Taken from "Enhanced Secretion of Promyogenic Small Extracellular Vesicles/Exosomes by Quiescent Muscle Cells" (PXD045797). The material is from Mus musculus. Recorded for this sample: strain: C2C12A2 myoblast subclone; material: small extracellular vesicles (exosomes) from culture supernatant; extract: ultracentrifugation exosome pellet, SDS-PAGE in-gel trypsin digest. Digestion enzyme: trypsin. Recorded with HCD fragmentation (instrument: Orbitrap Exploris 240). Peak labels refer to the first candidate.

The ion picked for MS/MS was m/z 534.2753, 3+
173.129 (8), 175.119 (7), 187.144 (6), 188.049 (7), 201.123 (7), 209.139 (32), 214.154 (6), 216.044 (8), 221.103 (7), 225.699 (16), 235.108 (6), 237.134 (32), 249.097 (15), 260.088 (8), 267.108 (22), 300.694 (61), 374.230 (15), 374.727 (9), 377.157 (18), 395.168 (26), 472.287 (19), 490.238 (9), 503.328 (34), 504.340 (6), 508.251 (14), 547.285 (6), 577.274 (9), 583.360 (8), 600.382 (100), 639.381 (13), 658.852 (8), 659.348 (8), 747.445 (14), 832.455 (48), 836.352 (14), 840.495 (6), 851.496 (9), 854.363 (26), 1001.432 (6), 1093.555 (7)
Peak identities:
503.328 y4
600.382 y5
300.694 y5^2
747.445 y6
374.230 y6^2
1093.555 y10
547.285 y10^2
267.108 b2
395.168 b3
508.251 b4
854.363 b8
1001.432 b9
583.360 y5-NH3
658.852 y12-H2O^2
659.348 y12-NH3^2
249.097 b2-H2O
377.157 b3-H2O
490.238 b4-H2O
577.274 b5-H2O
836.352 b8-H2O
173.129 IS-CO internal
201.123 IS internal
260.088 SGD internal
Top hit: EHQISSGDFPSLRK
Estimated confidence: strong, 90%
Modifications: none; Chemical formula: C69H109N21O23; Calculated mass: 1599.8005 Da; Precursor error: +2.2 ppm; Share of listed intensity explained: 65%; Cleavages seen: 6 of 13; From protein: EH domain-containing protein 1 (Ehd1, Q9WVK4); Species: Mus musculus; Neutral mass: 1599.804 Da; Order taken from the database: E1-H2, S5-D8, S11-K14